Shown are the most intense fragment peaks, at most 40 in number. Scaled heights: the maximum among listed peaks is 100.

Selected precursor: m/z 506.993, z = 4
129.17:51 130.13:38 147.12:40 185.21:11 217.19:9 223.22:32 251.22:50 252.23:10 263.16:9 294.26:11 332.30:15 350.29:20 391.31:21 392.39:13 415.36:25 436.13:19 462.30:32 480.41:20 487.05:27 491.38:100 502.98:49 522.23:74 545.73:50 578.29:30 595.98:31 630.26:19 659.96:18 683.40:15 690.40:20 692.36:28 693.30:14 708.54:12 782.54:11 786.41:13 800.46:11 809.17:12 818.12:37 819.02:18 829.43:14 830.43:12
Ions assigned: 147.12 y1, 294.26 y2, 391.31 y3, 462.30 y4, 692.36 y6, 829.43 y7, 415.36 y7^2+, 595.98 y10^2+, 659.96 y11^2+, 630.26 y16^3+, 251.22 b2, 350.29 b3, 782.54 b13^2+, 522.23 b13^3+, 818.12 b14^2+, 545.73 b14^3+, 578.29 b15^3+, 129.17 y1-H2O, 332.30 b3-H2O, 690.40 b6-NH3, 223.22 a2, 693.30 y6 isotope
Best candidate: HLVENNKDM(+15.99)VHDDAPFK, very high
Elemental formula: C87H133N25O29S | Calculated monoisotopic mass: 2023.9422 Da | Backbone bonds with an ion: 11 of 16 | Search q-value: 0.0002 | Residues the ladder does not order: E4-N6, D8-V10

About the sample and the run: Derived from Danio rerio. Experimental condition: material: extracellular vesicles. Digested with trypsin. Fragmentation by HCD; spectra measured on LTQ Orbitrap. Fragments were measured at unit resolution, so match them within 0.5 m/z.